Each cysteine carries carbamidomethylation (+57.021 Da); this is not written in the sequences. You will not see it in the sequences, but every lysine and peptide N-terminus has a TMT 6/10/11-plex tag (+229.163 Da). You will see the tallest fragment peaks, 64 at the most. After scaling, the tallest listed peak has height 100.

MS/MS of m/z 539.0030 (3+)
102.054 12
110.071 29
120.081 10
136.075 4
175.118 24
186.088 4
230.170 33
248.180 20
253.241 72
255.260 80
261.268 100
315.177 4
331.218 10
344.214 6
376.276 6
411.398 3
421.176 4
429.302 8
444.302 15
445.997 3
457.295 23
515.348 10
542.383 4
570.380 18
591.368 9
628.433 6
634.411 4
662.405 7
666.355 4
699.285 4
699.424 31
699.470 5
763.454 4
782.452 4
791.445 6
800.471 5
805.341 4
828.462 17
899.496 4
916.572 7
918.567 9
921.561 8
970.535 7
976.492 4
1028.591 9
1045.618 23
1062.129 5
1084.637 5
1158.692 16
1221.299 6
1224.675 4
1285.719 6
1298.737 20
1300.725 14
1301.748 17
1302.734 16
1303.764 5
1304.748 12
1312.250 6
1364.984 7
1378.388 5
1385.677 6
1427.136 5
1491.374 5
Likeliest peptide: GGIIEEAAIKR - 99%
Modifications: only the fixed ones; Elemental formula: C66[13C]8H129N17[15N]2O20; Theoretical neutral mass: 1613.9870 Da; Intensity explained: 32%; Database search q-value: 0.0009; Protein match: D-3-phosphoglycerate dehydrogenase (MGAL_10B088434, A0A8B6CAF7); Position in protein: 237-247; Taxon: Mytilus galloprovincialis; Measured neutral mass: 1613.987 Da; Order not fixed by the main ion series: G1-G2, I9-K10
Ion assignments: cleaved tag (230.17), b5 (699.42), y1 (175.12), y7 (1045.62), b3 (457.30), b4 (570.38), b6 (828.46), y8 (1158.69), immonium E (102.05), y2-NH3 (515.35), y7-NH3 (1028.59), a3 (429.30), y6 (916.57), b8 (970.54), b2 (344.21), y3-NH3 (628.43), a6 (800.47), y4-NH3 (699.47), b7 (899.50), a4 (542.38)

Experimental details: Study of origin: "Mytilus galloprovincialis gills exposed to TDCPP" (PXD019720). The material is from Mytilus galloprovincialis. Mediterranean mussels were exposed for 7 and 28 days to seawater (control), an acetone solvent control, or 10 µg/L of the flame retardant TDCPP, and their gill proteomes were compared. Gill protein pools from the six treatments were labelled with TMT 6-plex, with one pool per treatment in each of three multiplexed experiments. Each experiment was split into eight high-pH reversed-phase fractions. Recorded for this sample: run type: fraction series; material: gills; mixed conditions: control, solvent control (acetone) and TDCPP 10 µg/L at 7 and 28 days; extract: high pH reversed-phase peptide fraction; fraction: fraction 5. Digestion of the proteins employed trypsin. Run on LTQ Orbitrap Elite.